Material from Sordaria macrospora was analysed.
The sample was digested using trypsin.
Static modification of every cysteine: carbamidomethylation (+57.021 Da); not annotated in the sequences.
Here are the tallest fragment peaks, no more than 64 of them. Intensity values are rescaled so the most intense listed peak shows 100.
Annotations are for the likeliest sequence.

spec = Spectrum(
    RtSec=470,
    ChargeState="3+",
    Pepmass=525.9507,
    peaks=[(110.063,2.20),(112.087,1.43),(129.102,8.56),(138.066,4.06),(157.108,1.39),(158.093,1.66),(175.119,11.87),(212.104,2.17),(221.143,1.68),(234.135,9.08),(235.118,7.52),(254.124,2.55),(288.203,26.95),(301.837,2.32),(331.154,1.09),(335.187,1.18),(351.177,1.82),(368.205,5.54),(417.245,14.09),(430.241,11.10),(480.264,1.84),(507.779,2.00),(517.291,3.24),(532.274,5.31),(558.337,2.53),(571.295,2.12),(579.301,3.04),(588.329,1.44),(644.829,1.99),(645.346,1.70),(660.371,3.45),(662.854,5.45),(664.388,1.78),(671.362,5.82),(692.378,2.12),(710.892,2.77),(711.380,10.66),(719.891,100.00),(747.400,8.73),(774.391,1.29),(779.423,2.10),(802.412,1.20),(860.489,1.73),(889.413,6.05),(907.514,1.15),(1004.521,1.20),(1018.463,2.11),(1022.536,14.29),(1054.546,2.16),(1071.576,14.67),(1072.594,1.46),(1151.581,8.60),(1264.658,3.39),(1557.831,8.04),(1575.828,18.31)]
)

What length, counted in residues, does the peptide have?
13 residues.

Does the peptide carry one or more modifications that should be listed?
No, there is none to report.

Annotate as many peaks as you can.
719.891 y12^2+; 288.203 y2; 1575.828 prec; 1071.576 y9; 417.245 y3; 175.119 y1; 711.380 y12-NH3^2+; 747.400 y6; 235.118 b2; 671.362 y11^2+; 368.205 internal PNR; 662.854 y11-NH3^2+; 532.274 y4; 660.371 y5; 579.301 internal PNRPN; 710.892 y12-H2O^2+; 212.104 internal PN; 1054.546 y9-NH3; 571.295 b10-H2O^2+; 644.829 b11^2+; 480.264 y12^3+; 860.489 y7; 158.093 y1-NH3; 112.087 Imm-R-NH3; 157.108 y1-H2O; 331.154 b3-H2O

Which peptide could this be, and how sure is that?
HPNRPNISKDELR (0.99)